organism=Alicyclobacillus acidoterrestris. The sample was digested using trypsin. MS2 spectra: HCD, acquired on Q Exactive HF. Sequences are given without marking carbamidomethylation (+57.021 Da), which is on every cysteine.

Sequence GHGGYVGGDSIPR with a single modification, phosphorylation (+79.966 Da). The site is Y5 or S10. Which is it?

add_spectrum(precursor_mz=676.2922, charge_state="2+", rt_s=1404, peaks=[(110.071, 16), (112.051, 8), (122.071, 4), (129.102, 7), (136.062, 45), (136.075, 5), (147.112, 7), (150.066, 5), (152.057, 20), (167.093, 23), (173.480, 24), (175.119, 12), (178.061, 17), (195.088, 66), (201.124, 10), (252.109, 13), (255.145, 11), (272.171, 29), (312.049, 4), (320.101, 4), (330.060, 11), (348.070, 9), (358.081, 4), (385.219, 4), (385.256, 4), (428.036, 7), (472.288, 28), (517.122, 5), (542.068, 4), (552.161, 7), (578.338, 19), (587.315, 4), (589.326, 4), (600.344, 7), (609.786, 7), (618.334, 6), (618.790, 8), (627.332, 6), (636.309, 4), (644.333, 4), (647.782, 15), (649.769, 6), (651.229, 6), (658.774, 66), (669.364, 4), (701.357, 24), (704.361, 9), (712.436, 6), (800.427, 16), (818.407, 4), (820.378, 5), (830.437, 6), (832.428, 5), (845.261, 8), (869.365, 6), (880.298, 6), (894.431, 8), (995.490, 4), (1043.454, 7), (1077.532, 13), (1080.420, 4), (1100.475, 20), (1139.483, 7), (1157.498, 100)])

The site is Y5, and the peptide is written GHGGY(+79.97)VGGDSIPR. The observation of y4 at 472.288, y7 at 701.357 and y8 at 800.427 is consistent with Y5 and inconsistent with S10.

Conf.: confident
Interpreted peaks:
1157.498,y11
195.088,b2
272.171,y2
472.288,y4
701.357,y7
167.093,a2
1100.475,y10
110.071,imm H
800.427,y8
647.782,y12(2+)
252.109,b3
175.119,y1
255.145,y2-NH3
201.124,internal-SI
1043.454,y9
552.161,b5
1139.483,y11-H2O
880.298,b9
651.229,b6
136.075,imm Y
587.315,y5
644.333,y6
1080.420,b11
358.081,internal-GGY(+79.97)
385.256,y3